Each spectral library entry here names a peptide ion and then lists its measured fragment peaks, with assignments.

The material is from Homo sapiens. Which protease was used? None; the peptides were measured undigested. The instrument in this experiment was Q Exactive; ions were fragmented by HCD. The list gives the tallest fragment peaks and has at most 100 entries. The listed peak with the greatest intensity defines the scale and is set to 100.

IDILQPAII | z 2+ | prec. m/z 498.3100
925.480 : 1
865.420 : 2
796.441 : 14
758.412 : 1
751.434 : 6 = b7+
709.411 : 2
680.401 : 2 = b6+
645.334 : 1
644.326 : 1
638.348 : 2
627.314 : 1
623.380 : 2
596.324 : 3
583.345 : 16 = b5+
555.353 : 1 = a5+
523.325 : 3
510.293 : 5
492.286 : 1
470.261 : 6 = int DILQ
455.287 : 5 = b4+
427.293 : 2 = a4+
427.182 : 1
413.276 : 10 = y4+
410.236 : 1
399.187 : 2
397.207 : 4
395.267 : 1 = y4-H2O+
393.212 : 1
376.223 : 2
365.218 : 2
357.175 : 2
355.234 : 3 = int ILQ
342.202 : 14 = b3+
340.702 : 5
327.204 : 1
326.207 : 4
318.128 : 1
314.208 : 1 = a3+
300.119 : 1
297.156 : 2 = int QPA
292.176 : 4
283.126 : 2
282.181 : 10 = int PAI
254.187 : 1
245.186 : 12 = y2+
243.134 : 2
242.150 : 5 = int LQ
237.123 : 2
229.155 : 3
229.118 : 6 = b2+
228.134 : 2
227.175 : 2 = y2-H2O+
226.118 : 1 = int QP
217.082 : 2
215.139 : 1
205.107 : 1
203.128 : 2
201.124 : 3 = a2+
201.087 : 7
199.180 : 2
189.087 : 2
187.096 : 1
185.130 : 2 = int AI
173.092 : 10
169.097 : 10 = int PA
166.086 : 12
157.134 : 2 = int AI-CO
155.081 : 2
149.081 : 3
147.102 : 14
141.102 : 2 = int PA-CO
136.076 : 1
133.086 : 1
132.102 : 28 = y1+
131.070 : 7
129.091 : 2
129.055 : 2
123.117 : 1
122.081 : 4
120.081 : 12
119.049 : 2
118.087 : 2
113.060 : 4
104.071 : 2
102.055 : 4
101.071 : 2 = imm Q
101.060 : 1
89.060 : 2
87.044 : 2
86.097 : 100 = imm L/I
84.045 : 2 = imm Q-NH3
75.045 : 5
74.061 : 1
73.065 : 9
72.081 : 5
70.066 : 19 = imm P
69.071 : 3
Match probability: 99%

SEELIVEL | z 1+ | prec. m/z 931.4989
800.407 : 6 = b7+
782.400 : 2 = b7-H2O+
701.333 : 4
689.388 : 3
687.319 : 7
671.362 : 15 = b6+
670.384 : 2
669.310 : 3
653.352 : 7 = b6-H2O+
652.371 : 3
643.369 : 4 = a6+
626.341 : 4
588.252 : 3
584.331 : 3
572.293 : 42 = b5+
558.278 : 15
557.292 : 3
555.360 : 3
554.283 : 17 = b5-H2O+
544.298 : 18 = a5+
542.320 : 5
540.268 : 8
539.278 : 4
536.270 : 3
530.283 : 3
527.271 : 5
524.309 : 4
522.255 : 3
514.325 : 4
513.251 : 5
502.287 : 3
485.261 : 5 = int EELI
473.300 : 3 = y4+
467.252 : 3
459.209 : 100 = b4+
455.287 : 6 = y4-H2O+
445.193 : 4
443.253 : 3
441.198 : 17 = b4-H2O+
437.275 : 2
431.213 : 11 = a4+
429.234 : 8
425.240 : 5
414.186 : 3
413.199 : 3
411.223 : 12
401.240 : 4
389.202 : 5
383.229 : 4
372.175 : 9 = int EEL
371.193 : 14
360.212 : 3 = y3+
356.218 : 12 = int ELI
354.166 : 4 = int EEL-H2O
346.124 : 50 = b3+
342.201 : 6 = y3-H2O+
338.207 : 5 = int ELI-H2O
330.166 : 7
328.114 : 4
326.242 : 3 = int LIV
316.150 : 4
312.155 : 8
300.192 : 4
298.139 : 3
261.145 : 8 = y2+
258.109 : 4
243.134 : 27 = y2-H2O+
242.150 : 13
229.118 : 10 = int VE
227.176 : 6 = int LI
221.139 : 3
217.082 : 22 = b2+
215.140 : 4
213.160 : 6 = int IV
203.127 : 5
201.124 : 3 = int VE-CO
199.072 : 2
189.087 : 4 = a2+
187.109 : 3
185.164 : 3 = int IV-CO
185.117 : 3
149.081 : 9
147.102 : 34
136.076 : 3
132.102 : 7 = y1+
131.070 : 11
129.102 : 5
129.091 : 3
129.055 : 3
122.081 : 4
120.081 : 5
113.060 : 4
104.071 : 2
102.055 : 4 = imm E
86.097 : 30 = imm L/I
84.081 : 4
75.045 : 11
73.065 : 20
72.081 : 9 = imm V
70.066 : 6
Match probability: 98%

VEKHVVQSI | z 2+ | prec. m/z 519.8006
907.500 : 2 = b8+
872.451 : 3
851.428 : 30
838.403 : 8
833.415 : 2
820.463 : 16 = b7+
819.458 : 6
818.457 : 3
810.482 : 3 = y7+
809.383 : 7
787.431 : 9
764.398 : 18
745.384 : 2
743.405 : 4
733.430 : 2
708.337 : 2
704.372 : 3
700.397 : 4
692.411 : 7 = b6+
665.328 : 100
647.318 : 4
631.376 : 3
630.374 : 2
601.331 : 16
593.342 : 7 = b5+
575.333 : 2 = b5-H2O+
552.245 : 62
536.289 : 3
534.231 : 3
511.292 : 6 = p-NH3++
510.794 : 3 = p-H2O++
510.741 : 2
510.245 : 5
492.257 : 3
488.245 : 9
476.262 : 3 = b4-H2O+
470.272 : 2 = y8++
463.260 : 3
454.255 : 3 = b8++
451.196 : 10
445.248 : 3 = b8-H2O++
440.252 : 3
419.707 : 9
410.742 : 3 = b7++
405.744 : 4 = y7++
402.225 : 3 = b7-NH3++
387.198 : 3
373.171 : 7
355.161 : 23
345.177 : 7
337.150 : 3
333.167 : 8
329.182 : 4 = y3-H2O+
327.166 : 17
310.139 : 4
309.154 : 3
299.061 : 9
277.086 : 4
274.103 : 26
267.108 : 5
256.093 : 30
240.134 : 2
238.082 : 2
229.118 : 11 = b2+
228.134 : 3
219.134 : 13 = y2+
217.082 : 11
215.139 : 3
201.123 : 14 = a2+
201.087 : 7
189.087 : 14
187.108 : 14
187.071 : 42
173.128 : 3
173.092 : 9
171.076 : 4
169.097 : 2
166.053 : 8
159.113 : 27
159.076 : 30
154.050 : 3
141.102 : 5
141.066 : 15
136.076 : 2
132.102 : 9 = y1+
129.102 : 14
126.055 : 2
124.039 : 2
122.081 : 4
120.081 : 2
110.072 : 7 = imm H
104.071 : 5
102.055 : 10 = imm E
101.071 : 4 = imm Q
86.097 : 28 = imm L/I
84.081 : 8 = imm K-NH3
84.045 : 5 = imm E-H2O
74.061 : 3
73.926 : 4
72.081 : 38 = imm V
Match probability: 99%

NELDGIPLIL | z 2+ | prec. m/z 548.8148
853.436 : 1
852.446 : 4 = b8+
835.418 : 2 = b8-NH3+
824.440 : 4
767.418 : 3
754.339 : 2
739.360 : 5 = b7+
722.334 : 2 = b7-NH3+
711.363 : 2 = a7+
682.350 : 2
668.346 : 3
642.309 : 14 = b6+
625.283 : 5 = b6-NH3+
624.296 : 1 = b6-H2O+
614.316 : 6 = a6+
597.285 : 4
540.268 : 1
529.226 : 6 = b5+
512.196 : 2 = b5-NH3+
472.204 : 2 = b4+
462.251 : 2
455.323 : 8 = y4+
437.323 : 2
419.312 : 4
370.186 : 4
357.179 : 3 = b3+
324.228 : 5 = int IPL
312.155 : 1
304.248 : 3
302.195 : 5
246.207 : 14
245.186 : 15 = y2+
244.093 : 6 = b2+
231.170 : 3
226.082 : 2 = b2-H2O+
219.174 : 2
216.098 : 2 = a2+
211.144 : 11 = int IP
203.127 : 1
183.149 : 5 = int IP-CO
177.112 : 3
171.101 : 1
167.106 : 2
166.086 : 2
163.112 : 1
163.075 : 2
149.081 : 2
147.102 : 5
136.076 : 1
134.081 : 3
133.086 : 9
132.102 : 24 = y1+
131.071 : 6
129.102 : 2
129.091 : 2
129.055 : 1
125.096 : 2
123.117 : 3
123.080 : 1
122.081 : 9
120.081 : 8
119.049 : 10
113.060 : 3
107.086 : 1
104.071 : 9
103.039 : 1
102.092 : 1
102.055 : 3 = imm E
101.060 : 2
99.044 : 2
97.065 : 2
95.086 : 1
89.060 : 9
88.077 : 3
87.056 : 1 = a1+
87.044 : 3
86.097 : 100 = imm L/I
85.065 : 1
84.081 : 1
83.050 : 1
81.070 : 2
Match probability: 99%

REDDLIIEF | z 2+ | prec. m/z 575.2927
984.501 : 18 = b8+
956.506 : 3 = a8+
949.495 : 3
908.471 : 2
905.485 : 9
855.456 : 34 = b7+
827.462 : 11 = a7+
806.415 : 14
749.392 : 3
742.372 : 63 = b6+
714.377 : 7 = a6+
636.307 : 5
629.289 : 22 = b5+
597.291 : 2
554.212 : 2
535.170 : 8
516.204 : 8 = b4+
503.267 : 4
502.214 : 2
495.265 : 2
484.205 : 3
459.261 : 2
415.218 : 2
413.165 : 4
408.215 : 2 = y3+
403.712 : 5
401.178 : 2 = b3+
387.225 : 2
375.204 : 2
370.089 : 5
358.212 : 4
336.106 : 2
330.176 : 2
318.658 : 2
313.155 : 5
302.135 : 11
295.129 : 6 = y2+
284.124 : 3
283.176 : 2
277.118 : 42 = y2-H2O+
276.135 : 2
259.108 : 2
258.108 : 2
245.186 : 8
245.129 : 7
243.134 : 19 = int IE
239.149 : 4
233.150 : 2
232.191 : 16
231.114 : 6
231.093 : 7
229.155 : 4
229.119 : 2 = int DL
221.138 : 2
219.133 : 2
217.134 : 3
217.100 : 4
215.139 : 7 = int IE-CO
213.087 : 2
203.102 : 4
202.107 : 2
201.087 : 23
199.180 : 2
197.129 : 2
195.123 : 2
189.123 : 2
187.071 : 3
185.129 : 3
177.112 : 4
173.092 : 25
166.086 : 44 = y1+
159.077 : 2
157.133 : 2
155.081 : 7
153.999 : 2
153.054 : 2
149.081 : 3
147.102 : 10
136.076 : 4
133.086 : 15
132.102 : 11
131.070 : 4
129.102 : 6
123.117 : 2
122.081 : 5
120.081 : 54 = imm F
119.049 : 2
113.060 : 2
110.072 : 3
109.029 : 3
104.071 : 6
102.055 : 23 = imm E
101.071 : 3
99.045 : 2
89.060 : 14
87.045 : 2
86.097 : 100 = imm L/I
84.081 : 3
84.045 : 9 = imm E-H2O
82.487 : 2
Match probability: 99%